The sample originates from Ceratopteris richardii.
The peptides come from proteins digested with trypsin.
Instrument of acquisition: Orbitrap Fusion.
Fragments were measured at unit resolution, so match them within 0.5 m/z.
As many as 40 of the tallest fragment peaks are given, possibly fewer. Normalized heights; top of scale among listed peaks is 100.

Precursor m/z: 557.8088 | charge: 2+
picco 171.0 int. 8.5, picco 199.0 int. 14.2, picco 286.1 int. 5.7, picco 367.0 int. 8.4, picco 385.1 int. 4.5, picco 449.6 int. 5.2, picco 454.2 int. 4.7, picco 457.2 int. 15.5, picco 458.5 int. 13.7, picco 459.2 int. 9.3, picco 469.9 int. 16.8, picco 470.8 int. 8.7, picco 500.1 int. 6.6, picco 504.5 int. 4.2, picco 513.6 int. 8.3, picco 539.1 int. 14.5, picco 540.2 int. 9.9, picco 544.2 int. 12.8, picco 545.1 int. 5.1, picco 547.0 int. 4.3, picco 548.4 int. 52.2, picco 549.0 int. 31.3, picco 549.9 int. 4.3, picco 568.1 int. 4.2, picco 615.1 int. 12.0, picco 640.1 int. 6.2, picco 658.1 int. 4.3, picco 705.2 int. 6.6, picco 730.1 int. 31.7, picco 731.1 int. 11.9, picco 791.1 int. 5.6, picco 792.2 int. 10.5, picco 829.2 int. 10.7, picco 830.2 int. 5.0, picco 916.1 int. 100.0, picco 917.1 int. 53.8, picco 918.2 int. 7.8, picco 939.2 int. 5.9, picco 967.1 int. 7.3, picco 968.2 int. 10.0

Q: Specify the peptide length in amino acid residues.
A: The peptide has 12 residues.

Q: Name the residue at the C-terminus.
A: Lysine, symbol K.

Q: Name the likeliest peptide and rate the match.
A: {"VVSVDASGPGVK": 0.99}

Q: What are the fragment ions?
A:
y5+ 457.2
y6+ 544.2
y7+ 615.1
y8+ 730.1
y9+ 829.2
y10+ 916.1
y10++ 458.5
b2+ 199.0
b4+ 385.1
b5+ 500.1
b7+ 658.1
b11+ 968.2
y10-H2O++ 449.6
b4-H2O+ 367.0
b7-H2O+ 640.1
a2+ 171.0
p-H2O++ 548.4
y6+ iso1 545.1
y8+ iso1 731.1
y9+ iso1 830.2
y10+ iso1 917.1

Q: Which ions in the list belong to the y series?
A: y5, y6, y7, y8, y9 and y10.

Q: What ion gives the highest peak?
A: The ion y10+ accounts for m/z 916.1: the last 10 residues (SVDASGPGVK), charge 1+.